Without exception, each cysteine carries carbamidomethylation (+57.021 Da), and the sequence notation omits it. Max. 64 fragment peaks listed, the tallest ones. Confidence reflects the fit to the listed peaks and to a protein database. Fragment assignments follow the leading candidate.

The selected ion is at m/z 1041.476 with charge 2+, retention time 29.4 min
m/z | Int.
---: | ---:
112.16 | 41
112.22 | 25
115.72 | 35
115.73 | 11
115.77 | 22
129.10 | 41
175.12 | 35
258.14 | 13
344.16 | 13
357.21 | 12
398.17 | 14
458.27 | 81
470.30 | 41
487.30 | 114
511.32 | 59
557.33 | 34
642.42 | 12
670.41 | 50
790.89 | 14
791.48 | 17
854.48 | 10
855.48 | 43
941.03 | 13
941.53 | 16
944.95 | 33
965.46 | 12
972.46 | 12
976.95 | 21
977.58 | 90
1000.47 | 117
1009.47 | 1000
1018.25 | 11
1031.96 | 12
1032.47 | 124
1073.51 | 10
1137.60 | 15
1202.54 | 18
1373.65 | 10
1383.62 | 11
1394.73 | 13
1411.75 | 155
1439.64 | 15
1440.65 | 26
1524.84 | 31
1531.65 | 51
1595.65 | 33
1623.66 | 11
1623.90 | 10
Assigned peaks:
175.12 → y1
398.17 → b3-NH3
487.30 → y4
944.95 → y16-CH4SO++
976.95 → y16++
1009.47 → p-CH4SO++
1032.47 → p-H2O++
1073.51 → b9
1202.54 → b10
1373.65 → y12-CH4SO
1531.65 → b13-CH4SO
1595.65 → b13
Candidate sequences:
  EREMVATQQEM[Oxidation]MDAQLR | 45%
  EREMVATQQEMM[Oxidation]DAQLR | 45%
Source protein: NADH dehydrogenase [ubiquinone] 1 beta subcomplex subunit 7 (NDUFB7, P17568); Taxon: Homo sapiens; Measured neutral mass: 2080.937 Da

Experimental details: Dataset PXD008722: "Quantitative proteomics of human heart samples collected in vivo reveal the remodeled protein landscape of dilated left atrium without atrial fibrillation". Species of origin: Homo sapiens. Experimental condition: material: right atrium biopsy; clinical group: mitral valve regurgitation; fraction: 11. Digestion of the proteins employed trypsin. Mass spectrometer: Q Exactive. Fragmentation method: HCD.